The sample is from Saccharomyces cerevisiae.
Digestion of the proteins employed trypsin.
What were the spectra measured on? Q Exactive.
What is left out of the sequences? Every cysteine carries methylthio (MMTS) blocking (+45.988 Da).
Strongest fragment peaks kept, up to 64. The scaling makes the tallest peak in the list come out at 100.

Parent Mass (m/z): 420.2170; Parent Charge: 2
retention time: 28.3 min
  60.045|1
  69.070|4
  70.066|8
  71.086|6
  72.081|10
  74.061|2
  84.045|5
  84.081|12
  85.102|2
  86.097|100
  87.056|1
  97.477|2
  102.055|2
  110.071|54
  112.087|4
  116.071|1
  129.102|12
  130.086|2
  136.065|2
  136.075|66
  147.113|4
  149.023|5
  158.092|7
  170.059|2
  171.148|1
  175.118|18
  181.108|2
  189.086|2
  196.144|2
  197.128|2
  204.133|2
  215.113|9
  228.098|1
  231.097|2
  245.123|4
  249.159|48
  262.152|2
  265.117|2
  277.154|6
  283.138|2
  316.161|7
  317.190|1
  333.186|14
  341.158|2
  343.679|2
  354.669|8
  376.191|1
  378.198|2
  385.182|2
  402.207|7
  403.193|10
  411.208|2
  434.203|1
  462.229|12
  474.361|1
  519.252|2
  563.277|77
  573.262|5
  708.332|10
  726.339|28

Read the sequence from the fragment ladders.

The precursor is at m/z 420.2170, its charge is 2+, and its neutral mass is 838.419 Da.

y series from the C-terminal end, starting value H2O + H+ (19.018):
y1 175.118: +156.100 = R
y2 262.152: +87.034 = S
y3 333.186: +71.034 = A
y4 462.229: +129.043 = E
y5 563.277: +101.048 = T
y6 726.339: +163.062 = Y
From the last y ion up to MH+: 113.09 = L/I

Reading from the N-terminal end, the b series starts at a proton (1.007):
b2 277.154: +276.147 = possibly L/I + Y
b3 378.198: +101.044 = T

The peptide that matches is IYTEASR, with a calculated mass of 838.418 Da. The steps do not tell L from I, so the letters chosen there are not shown by the ladders.

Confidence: very high
Ions assigned: 60.045 is imm. S, 74.061 is imm. T, 84.045 is imm. E-H2O, 86.097 is imm. L/I, 102.055 is imm. E, 112.087 is imm. R-NH3, 136.075 is imm. Y, 158.092 is y1-NH3, 175.118 is y1, 231.097 is int TE, 245.123 is y2-NH3, 249.159 is a2, 262.152 is y2, 265.117 is int YT, 277.154 is b2, 316.161 is y3-NH3, 333.186 is y3, 354.669 is y6-H2O 2+, 378.198 is b3, 411.208 is precursor-H2O 2+, 462.229 is y4, 563.277 is y5, 708.332 is y6-H2O, 726.339 is y6